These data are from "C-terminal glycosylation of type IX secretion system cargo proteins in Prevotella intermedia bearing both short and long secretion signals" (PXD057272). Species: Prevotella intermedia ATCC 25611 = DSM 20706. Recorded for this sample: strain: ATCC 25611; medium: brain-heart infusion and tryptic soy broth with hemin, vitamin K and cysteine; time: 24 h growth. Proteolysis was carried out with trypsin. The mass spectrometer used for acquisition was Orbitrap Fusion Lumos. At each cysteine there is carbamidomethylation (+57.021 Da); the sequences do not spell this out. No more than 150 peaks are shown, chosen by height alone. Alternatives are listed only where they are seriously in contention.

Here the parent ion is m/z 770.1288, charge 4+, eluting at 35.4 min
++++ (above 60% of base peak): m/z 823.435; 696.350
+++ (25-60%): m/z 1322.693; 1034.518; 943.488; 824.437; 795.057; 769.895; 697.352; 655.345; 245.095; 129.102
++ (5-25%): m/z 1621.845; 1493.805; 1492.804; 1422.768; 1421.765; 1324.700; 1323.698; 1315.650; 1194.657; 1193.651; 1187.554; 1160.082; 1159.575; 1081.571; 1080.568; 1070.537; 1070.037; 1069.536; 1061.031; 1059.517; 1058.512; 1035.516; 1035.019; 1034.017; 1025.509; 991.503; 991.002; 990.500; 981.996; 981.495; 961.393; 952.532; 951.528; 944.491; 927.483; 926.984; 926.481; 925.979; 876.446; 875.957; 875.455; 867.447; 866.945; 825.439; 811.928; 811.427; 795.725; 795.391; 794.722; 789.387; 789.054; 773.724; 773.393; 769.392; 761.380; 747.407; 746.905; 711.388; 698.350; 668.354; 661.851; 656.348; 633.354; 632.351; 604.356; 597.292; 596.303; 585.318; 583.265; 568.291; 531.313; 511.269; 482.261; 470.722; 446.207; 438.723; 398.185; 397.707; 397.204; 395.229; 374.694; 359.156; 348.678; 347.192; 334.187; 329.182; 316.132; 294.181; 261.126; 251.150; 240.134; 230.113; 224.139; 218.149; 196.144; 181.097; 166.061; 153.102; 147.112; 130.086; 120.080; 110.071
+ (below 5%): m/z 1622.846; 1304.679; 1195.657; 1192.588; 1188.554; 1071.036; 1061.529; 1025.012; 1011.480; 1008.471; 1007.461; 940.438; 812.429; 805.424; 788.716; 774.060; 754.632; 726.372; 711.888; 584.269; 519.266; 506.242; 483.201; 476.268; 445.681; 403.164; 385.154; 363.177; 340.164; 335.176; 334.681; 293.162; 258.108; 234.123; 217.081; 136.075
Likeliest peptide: IHM[+15.9949]LGQPM[+15.9949]ASETQEAVELEKPAPYTFK (0.99)
Modifications: oxidation on M3 and oxidation on M8 | Bonds covered: 23 of 26 | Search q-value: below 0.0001 | Order not shown by the fragments: I1-H2, P21-A22, P23-Y24
Annotated peaks: immonium H = 110.071 | immonium F = 120.080 | y1-H2O = 129.102 | y1-NH3 = 130.086 | immonium Y = 136.075 | y1 = 147.112 | int. SE = 217.081 | int. TQ = 230.113 | int. PM[+15.9949] = 245.095 | b2 = 251.150 | int. QE = 258.108 | int. M[+15.9949]L = 261.126 | y2 = 294.181 | int. PM[+15.9949]A = 316.132 | b3-CH4SO = 334.187 | b6-NH3++ = 340.164 | b6++ = 348.678 | int. ETQ = 359.156 | y3 = 395.229 | b7++ = 397.204 | b7++ isotope = 397.707 | b3 = 398.185 | int. PM[+15.9949]AS = 403.164 | int. M[+15.9949]LGQ = 446.207 | b8++ = 470.722 | y8++ = 476.268 | b9++ = 506.242 | b4 = 511.269 | b5 = 568.291 | b6-CH4SO = 632.351 | b6-CH4SO isotope = 633.354 | y5 = 655.345 | y5 isotope = 656.348 | y11++ = 661.851 | a6 = 668.354 | b6 = 696.350 | b6 isotope = 697.352 | b6 2nd isotope = 698.350 | y12++ = 711.388 | y12++ isotope = 711.888 | y13++ = 746.905 | y13++ isotope = 747.407 | y21+++ = 794.722 | y21+++ isotope = 795.057 | y21+++ 2nd isotope = 795.391 | y21+++ 3rd isotope = 795.725 | y7-H2O = 805.424 | y14++ = 811.427 | y14++ isotope = 811.928 | y14++ 2nd isotope = 812.429 | y7 = 823.435 | y7 isotope = 824.437 | y7 2nd isotope = 825.439 | y15-NH3++ = 866.945 | y15-NH3++ isotope = 867.447 | y15++ = 875.455 | y15++ isotope = 875.957 | y16++ = 925.979 | y16++ isotope = 926.481 | y16++ 2nd isotope = 926.984 | y16++ 3rd isotope = 927.483 | b8 = 940.438 | y8 = 951.528 | y8 isotope = 952.532 | y17-H2O++ = 981.495 | y17-H2O++ isotope = 981.996 | y17++ = 990.500 | y17++ isotope = 991.002 | y17++ 2nd isotope = 991.503 | b9 = 1011.480 | y18-H2O++ = 1025.012 | y18-NH3++ = 1025.509 | y18++ = 1034.017 | y18++ isotope = 1034.518 | y18++ 2nd isotope = 1035.019 | y18++ 3rd isotope = 1035.516 | y19-NH3++ = 1061.031 | y19-NH3++ isotope = 1061.529 | y19++ = 1069.536 | y19++ isotope = 1070.037 | y19++ 2nd isotope = 1070.537 | y19++ 3rd isotope = 1071.036 | y9 = 1080.568 | y9 isotope = 1081.571 | y10 = 1193.651 | y10 isotope = 1194.657 | y10 2nd isotope = 1195.657 | y11-H2O = 1304.679 | y11 = 1322.693 | y11 isotope = 1323.698 | y11 2nd isotope = 1324.700 | y12 = 1421.765 | y12 isotope = 1422.768 | y13 = 1492.804 | y13 isotope = 1493.805 | y14 = 1621.845 | y14 isotope = 1622.846